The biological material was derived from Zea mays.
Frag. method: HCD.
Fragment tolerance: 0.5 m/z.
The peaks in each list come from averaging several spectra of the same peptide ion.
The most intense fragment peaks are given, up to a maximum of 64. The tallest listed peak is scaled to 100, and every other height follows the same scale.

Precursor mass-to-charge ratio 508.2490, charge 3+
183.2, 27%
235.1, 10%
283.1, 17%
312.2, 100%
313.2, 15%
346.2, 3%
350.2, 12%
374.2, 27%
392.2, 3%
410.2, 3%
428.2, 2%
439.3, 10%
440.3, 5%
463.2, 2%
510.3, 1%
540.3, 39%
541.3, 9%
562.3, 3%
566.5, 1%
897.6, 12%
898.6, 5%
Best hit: EFDAYFPILDHR - probable
Modified residues: none
Formula: C72H99N17O20
Explained intensity: 65%
Residues the ladder does not order: E1-D3, F6-I8, L9-D10, H11-R12
Peak labels: 312.2 y2, 540.3 y4, 897.6 y7, 392.2 b3, 463.2 b4, 410.2 y3-17, 374.2 b3-18, 541.3 y4 13C, 898.6 y7 13C